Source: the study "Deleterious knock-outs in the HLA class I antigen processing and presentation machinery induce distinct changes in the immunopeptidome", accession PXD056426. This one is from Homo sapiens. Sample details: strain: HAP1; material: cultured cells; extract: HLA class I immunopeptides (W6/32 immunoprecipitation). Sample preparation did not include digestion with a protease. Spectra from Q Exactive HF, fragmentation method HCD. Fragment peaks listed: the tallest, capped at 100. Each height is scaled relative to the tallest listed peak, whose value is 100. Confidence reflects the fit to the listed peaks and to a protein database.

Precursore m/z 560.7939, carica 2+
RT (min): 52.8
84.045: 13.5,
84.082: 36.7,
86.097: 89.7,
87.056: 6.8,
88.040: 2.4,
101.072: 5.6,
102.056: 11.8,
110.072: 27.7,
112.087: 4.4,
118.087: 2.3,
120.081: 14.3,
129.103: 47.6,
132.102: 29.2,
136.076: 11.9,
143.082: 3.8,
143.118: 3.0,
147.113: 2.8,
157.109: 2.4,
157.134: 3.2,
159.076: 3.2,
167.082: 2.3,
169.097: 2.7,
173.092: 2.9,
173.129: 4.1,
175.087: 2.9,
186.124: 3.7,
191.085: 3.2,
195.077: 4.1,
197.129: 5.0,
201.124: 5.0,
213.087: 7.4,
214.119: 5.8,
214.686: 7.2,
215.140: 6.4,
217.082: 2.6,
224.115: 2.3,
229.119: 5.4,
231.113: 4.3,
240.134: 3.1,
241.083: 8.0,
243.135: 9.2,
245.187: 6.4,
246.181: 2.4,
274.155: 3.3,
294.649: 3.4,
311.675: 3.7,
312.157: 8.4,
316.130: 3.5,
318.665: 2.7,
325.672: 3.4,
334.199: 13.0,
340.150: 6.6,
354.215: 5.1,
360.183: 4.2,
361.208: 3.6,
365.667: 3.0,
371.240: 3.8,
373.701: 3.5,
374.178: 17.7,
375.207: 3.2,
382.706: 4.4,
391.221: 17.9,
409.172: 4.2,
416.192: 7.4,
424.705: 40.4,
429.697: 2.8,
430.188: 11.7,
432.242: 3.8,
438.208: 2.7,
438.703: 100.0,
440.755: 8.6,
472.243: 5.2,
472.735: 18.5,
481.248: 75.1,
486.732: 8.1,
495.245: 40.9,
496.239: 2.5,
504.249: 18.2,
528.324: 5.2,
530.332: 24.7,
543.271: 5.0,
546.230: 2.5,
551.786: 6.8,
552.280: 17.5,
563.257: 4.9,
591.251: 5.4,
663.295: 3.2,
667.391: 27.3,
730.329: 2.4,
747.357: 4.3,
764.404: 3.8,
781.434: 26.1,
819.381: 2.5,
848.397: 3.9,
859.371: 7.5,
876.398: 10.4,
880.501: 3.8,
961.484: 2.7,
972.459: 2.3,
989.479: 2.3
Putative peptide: [-17.0265]-QEVNHREIL
How sure: very high, 99%
Mods: cyclisation to pyroglutamate on the N-terminus
Elemental formula: C48H77N15O16
Precursor error: +5.3 ppm
Bond coverage: 7 of 8
Protein's organism: Homo sapiens
Measured neutral mass: 1119.573 Da
Annotated peaks:
- 84.05: a1
- 86.10: L/I immonium
- 87.06: N immonium
- 101.07: Q immonium
- 102.06: E immonium
- 110.07: H immonium
- 112.09: R-NH3 immonium
- 132.10: y1
- 186.12: int. VN-CO
- 201.12: int. EV-CO
- 213.09: a2
- 214.12: int. VN
- 215.14: int. EI-CO
- 229.12: int. EV
- 241.08: b2
- 243.14: int. EI
- 245.19: y2
- 312.16: a3
- 334.20: y5++
- 340.15: b3
- 365.67: b6-NH3++
- 374.18: b6++
- 382.71: y6-NH3++
- 391.22: y6++
- 429.70: b7-H2O++
- 430.19: b7-NH3++
- 432.24: y7-NH3++
- 438.70: b7++
- 440.76: y7++
- 486.73: b8-NH3++
- 495.25: b8++
- 530.33: y4
- 551.79: p-H2O++
- 552.28: p-NH3++
- 563.26: a5
- 591.25: b5
- 667.39: y5
- 730.33: b6-NH3
- 747.36: b6
- 764.40: y6-NH3
- 781.43: y6
- 859.37: b7-NH3
- 876.40: b7
- 880.50: y7
- 961.48: a8
- 972.46: b8-NH3
- 989.48: b8